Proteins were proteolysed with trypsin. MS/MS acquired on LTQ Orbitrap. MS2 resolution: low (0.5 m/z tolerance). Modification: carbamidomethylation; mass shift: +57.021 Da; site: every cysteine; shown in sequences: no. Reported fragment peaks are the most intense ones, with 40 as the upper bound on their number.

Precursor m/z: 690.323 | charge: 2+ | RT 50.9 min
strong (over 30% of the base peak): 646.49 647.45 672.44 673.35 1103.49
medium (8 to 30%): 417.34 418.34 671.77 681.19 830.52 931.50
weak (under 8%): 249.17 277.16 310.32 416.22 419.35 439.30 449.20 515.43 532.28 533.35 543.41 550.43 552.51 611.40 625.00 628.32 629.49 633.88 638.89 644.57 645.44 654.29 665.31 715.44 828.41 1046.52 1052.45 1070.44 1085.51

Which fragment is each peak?
310.32  y2
439.30  y3
715.44  y5
830.52  y6
931.50  y7
1046.52  y8
1103.49  y9
633.88  y10^2
277.16  b2
449.20  b4
665.31  b6
828.41  b7
1070.44  b9
1085.51  y9-18
543.41  y9-18^2
532.28  b5-18
249.17  a2
681.19  p-18^2

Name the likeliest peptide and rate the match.
LYGDTDYLEER[+6.0201] (confidence 99%)

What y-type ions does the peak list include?
y2, y3, y5, y6, y7, y8, y9 and y10.

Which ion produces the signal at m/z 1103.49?
For m/z 1103.49, the assignment is y9: the last 9 residues (GDTDYLEER), charge 1+.